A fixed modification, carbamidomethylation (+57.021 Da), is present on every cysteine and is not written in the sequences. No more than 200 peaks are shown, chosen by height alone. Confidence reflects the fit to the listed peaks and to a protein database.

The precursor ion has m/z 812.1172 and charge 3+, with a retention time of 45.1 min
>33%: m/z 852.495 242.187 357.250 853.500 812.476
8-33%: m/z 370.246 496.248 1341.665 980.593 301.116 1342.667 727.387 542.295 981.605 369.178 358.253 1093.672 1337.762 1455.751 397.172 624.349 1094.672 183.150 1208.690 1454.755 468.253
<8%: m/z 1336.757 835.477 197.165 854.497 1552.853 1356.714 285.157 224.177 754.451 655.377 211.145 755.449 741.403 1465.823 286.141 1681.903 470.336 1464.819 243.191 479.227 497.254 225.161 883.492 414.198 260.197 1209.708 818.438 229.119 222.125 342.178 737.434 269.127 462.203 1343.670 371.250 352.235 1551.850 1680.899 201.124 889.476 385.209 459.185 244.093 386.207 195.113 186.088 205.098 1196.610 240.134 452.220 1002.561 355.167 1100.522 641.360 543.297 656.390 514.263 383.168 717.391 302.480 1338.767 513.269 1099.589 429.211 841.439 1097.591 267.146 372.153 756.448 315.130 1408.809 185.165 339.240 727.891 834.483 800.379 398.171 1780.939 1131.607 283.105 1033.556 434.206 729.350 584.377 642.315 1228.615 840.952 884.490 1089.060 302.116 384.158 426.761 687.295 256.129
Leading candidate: LKQGDIVESGAGADIKPGNNLPLK
Match confidence: secure
Modified residues: none
Formula: C106H180N30O35
Calculated monoisotopic mass: 2433.3227 Da
Error: +2.9 ppm
Protein match: 50S ribosomal protein L2 (rplB, A0ACD4B3S3)
Fragment ions: y2 = 260.197; y3 = 357.250; y4 = 470.336; y5 = 584.377; y8 = 852.495; y9 = 980.593; y10 = 1093.672; y11 = 1208.690; y13 = 1336.757; y15 = 1464.819; y16 = 1551.850; y17 = 1680.899; y17 2+ = 840.952; b2 = 242.187; b3 = 370.246; b5 = 542.295; b6 = 655.377; b7 = 754.451; b8 = 883.492; b14 = 1341.665; b15 = 1454.755; y3-H2O = 339.240; y8-NH3 = 835.477; b2-H2O = 224.177; b2-NH3 = 225.161; b3-H2O = 352.235; int(LP-CO) = 183.150; int(QG) = 186.088; int(DI-CO) = 201.124; int(LP) = 211.145; int(DI) = 229.119; int(GAD) = 244.093; int(PGN) = 269.127; int(GDI) = 286.141; int(QGD) = 301.116; int(AGAD) = 315.130; int(NNL) = 342.178; int(PGNN) = 383.168; int(GDIV) = 385.209; int(QGDI) = 414.198; int(KQGD) = 429.211; b2 isotope = 243.191; y3 isotope = 358.253; b3 isotope = 371.250; b5 isotope = 543.297; b7 isotope = 755.449; b7 2nd isotope = 756.448; y8 isotope = 853.500; y8 2nd isotope = 854.497; b8 isotope = 884.490; y10 isotope = 1094.672; y13 isotope = 1337.762; y13 2nd isotope = 1338.767; b14 isotope = 1342.667; b14 2nd isotope = 1343.670; b15 isotope = 1455.751; y15 isotope = 1465.823; y16 isotope = 1552.853; y17 isotope = 1681.903
Likely interfering peptide: GIPPQELATSTGTVPR/2 at m/z 812.44, with y7 = 717.391; y8 = 818.438; y9 = 889.476; y10 = 1002.561; y11 = 1131.607; y13 = 1356.714

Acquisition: The analysed material came from Microbacterium sp. Experimental condition: strain: HG3. Protein cleavage by trypsin. Mass spectrometer used: Q Exactive HF.